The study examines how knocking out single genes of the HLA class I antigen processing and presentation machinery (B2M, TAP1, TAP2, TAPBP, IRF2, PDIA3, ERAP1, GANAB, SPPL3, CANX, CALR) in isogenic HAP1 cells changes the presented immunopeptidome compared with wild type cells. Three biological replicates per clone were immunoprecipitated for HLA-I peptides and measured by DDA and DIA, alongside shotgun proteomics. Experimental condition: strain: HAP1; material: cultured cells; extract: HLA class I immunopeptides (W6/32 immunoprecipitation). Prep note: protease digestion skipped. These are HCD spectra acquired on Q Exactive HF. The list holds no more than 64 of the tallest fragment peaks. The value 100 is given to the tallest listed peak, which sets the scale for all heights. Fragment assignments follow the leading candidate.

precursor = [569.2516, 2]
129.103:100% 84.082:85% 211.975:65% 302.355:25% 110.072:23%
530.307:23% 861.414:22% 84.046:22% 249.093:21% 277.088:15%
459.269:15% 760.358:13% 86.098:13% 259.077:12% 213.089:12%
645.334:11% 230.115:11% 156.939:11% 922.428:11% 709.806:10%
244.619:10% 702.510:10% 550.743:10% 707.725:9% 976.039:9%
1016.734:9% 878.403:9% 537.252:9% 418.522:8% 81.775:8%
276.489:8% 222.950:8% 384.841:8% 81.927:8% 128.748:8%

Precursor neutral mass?
Multiplying (m/z − 1.00728) by 2 gives a neutral mass of 1136.489 Da.

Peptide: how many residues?
The peptide has 10 residues.

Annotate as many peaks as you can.
530.31 (y5); 861.41 (y8); 84.05 (imm E-H2O); 249.09 (a2); 277.09 (b2); 459.27 (y4); 760.36 (y7); 86.10 (imm L/I); 259.08 (b2-H2O); 213.09 (b2-CH4SO); 645.33 (y6); 537.25 (parent-CH4SO++)

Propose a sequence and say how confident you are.
M[Oxidation]ETDDAGNRL (prob. 0.99)

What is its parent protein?
Mediator of RNA polymerase II transcription subunit 31 (MED31, Q9Y3C7), residues 7 to 16.

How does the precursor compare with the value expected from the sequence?
The calculated value is m/z 569.2457, and the resulting error is +10.4 ppm.

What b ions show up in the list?
b2.